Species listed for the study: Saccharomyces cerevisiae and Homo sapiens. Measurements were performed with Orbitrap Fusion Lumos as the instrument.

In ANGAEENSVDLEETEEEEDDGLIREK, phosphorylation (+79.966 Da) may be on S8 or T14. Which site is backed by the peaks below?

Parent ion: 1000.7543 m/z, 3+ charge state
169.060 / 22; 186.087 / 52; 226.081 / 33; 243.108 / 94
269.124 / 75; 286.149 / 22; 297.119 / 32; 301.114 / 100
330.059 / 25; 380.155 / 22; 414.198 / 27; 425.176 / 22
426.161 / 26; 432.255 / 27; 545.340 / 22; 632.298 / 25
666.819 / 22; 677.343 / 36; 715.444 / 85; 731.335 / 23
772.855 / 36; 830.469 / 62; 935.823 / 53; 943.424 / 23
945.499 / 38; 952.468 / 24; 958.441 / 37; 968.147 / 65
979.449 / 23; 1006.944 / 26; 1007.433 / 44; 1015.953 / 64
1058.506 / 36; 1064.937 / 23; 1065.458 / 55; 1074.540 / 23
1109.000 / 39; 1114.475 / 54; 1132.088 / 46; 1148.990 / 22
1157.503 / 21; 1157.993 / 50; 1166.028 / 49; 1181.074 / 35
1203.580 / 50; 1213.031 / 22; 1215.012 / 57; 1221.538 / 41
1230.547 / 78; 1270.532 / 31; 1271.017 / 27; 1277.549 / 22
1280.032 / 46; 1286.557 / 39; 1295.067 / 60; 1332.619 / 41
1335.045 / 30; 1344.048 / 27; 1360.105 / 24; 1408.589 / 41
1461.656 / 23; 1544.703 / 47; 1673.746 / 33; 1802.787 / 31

Compatible with y16(2+) at 1007.433, y17(2+) at 1064.937 and y18(2+) at 1114.475: T14. Not compatible: S8. The modified site is T14, giving ANGAEENSVDLEET[+79.9663]EEEEDDGLIREK.

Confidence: 0.99
Assignments: 169.060 b2-NH3, 186.087 b2, 226.081 b3-NH3, 243.108 b3, 286.149 internal RE, 297.119 b4-NH3, 425.176 b5-H2O, 426.161 b5-NH3, 432.255 y3, 545.340 y4, 666.819 y11(2+), 715.444 y6, 731.335 y12(2+), 772.855 y13-H3PO4(2+), 830.469 y7, 945.499 y8, 958.441 y16-H3PO4(2+), 1007.433 y16(2+), 1015.953 y17-H3PO4(2+), 1064.937 y17(2+), 1074.540 y9, 1109.000 y19-H3PO4(2+), 1114.475 y18(2+), 1148.990 y19-H2O(2+), 1157.993 y19(2+), 1166.028 y20-H3PO4(2+), 1203.580 y10, 1215.012 y20(2+), 1230.547 y21-H3PO4(2+), 1270.532 y21-H2O(2+), 1271.017 y21-NH3(2+), 1295.067 y22-H3PO4(2+), 1332.619 y11, 1335.045 y22-H2O(2+), 1344.048 y22(2+), 1461.656 y12, 1544.703 y13-H3PO4, 1673.746 y14-H3PO4, 1802.787 y15-H3PO4